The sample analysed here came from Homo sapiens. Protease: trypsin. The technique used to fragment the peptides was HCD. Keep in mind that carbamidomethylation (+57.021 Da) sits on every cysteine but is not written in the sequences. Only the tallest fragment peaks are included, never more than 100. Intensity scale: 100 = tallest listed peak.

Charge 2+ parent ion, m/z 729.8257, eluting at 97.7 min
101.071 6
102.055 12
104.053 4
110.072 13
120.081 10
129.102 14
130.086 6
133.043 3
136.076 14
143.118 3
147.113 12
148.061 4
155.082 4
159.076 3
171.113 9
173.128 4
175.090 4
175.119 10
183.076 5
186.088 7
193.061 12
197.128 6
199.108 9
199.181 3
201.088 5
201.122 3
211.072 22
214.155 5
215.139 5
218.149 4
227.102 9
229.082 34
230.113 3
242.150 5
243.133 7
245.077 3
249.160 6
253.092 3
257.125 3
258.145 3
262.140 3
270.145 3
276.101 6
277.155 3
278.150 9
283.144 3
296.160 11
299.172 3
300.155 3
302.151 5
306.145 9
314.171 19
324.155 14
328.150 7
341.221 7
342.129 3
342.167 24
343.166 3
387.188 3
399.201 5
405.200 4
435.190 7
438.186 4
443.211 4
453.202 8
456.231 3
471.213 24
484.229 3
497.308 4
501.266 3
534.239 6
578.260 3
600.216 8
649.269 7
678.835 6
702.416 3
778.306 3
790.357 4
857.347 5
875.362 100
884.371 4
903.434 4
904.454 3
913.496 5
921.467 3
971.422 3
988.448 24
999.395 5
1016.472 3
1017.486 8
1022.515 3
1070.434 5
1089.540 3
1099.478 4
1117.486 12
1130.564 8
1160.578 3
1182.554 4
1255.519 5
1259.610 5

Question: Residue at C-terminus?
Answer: K, that is, lysine.

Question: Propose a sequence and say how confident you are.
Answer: (+42.01)-EGLELPEDEEEK
Est. probability: 0.99

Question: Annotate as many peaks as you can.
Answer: 102.055 (imm(E)), 129.102 (y1-H2O), 130.086 (y1-NH3), 143.118 (internal-GL-CO), 147.113 (y1), 171.113 (internal-GL), 199.108 (internal-PE-CO), 201.088 (a2), 211.072 (b2-H2O), 215.139 (internal-LE-CO), 227.102 (internal-PE), 229.082 (b2), 243.133 (internal-LE), 245.077 (internal-ED), 258.145 (y2-H2O), 300.155 (internal-GLE), 314.171 (a3), 324.155 (b3-H2O), 342.129 (internal-PED), 342.167 (b3), 387.188 (y3-H2O), 405.200 (y3), 438.186 (y7++), 443.211 (a4), 453.202 (b4-H2O), 471.213 (b4), 534.239 (y4), 600.216 (internal-PEDEE), 649.269 (y5), 778.306 (y6), 857.347 (y7-H2O), 875.362 (y7), 971.422 (y8-NH3), 988.448 (y8), 1099.478 (y9-H2O), 1117.486 (y9)

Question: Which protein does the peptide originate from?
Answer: Putative heat shock protein HSP 90-alpha A5 (HSP90AA5P, Q58FG0), residues 232 to 243 (shared; other genes: 4).

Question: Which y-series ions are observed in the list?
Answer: y1, y3, y4, y5, y6, y7, y8 and y9.